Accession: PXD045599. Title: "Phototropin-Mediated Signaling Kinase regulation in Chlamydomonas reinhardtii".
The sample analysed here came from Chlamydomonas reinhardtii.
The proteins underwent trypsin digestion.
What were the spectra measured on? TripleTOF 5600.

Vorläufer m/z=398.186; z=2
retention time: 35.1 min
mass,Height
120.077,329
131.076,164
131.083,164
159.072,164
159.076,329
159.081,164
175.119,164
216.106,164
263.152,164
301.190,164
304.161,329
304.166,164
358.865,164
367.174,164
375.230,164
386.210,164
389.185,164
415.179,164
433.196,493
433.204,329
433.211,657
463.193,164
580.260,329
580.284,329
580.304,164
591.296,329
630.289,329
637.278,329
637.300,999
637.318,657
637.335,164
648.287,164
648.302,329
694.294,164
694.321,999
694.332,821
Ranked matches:
* TGGFEER, 0.99
Formula: C33H50N10O13
Calculated monoisotopic mass: 794.3559 Da
Matched intensity: 31%
Bond coverage: 5 of 6
Residues whose order the peaks leave open: G3-F4
Fragment annotation: 175.119 = y1, 304.161 = y2, 433.204 = y3, 637.300 = y5, 694.321 = y6, 159.076 = b2, 131.083 = a2, 389.185 = precursor-H2O^2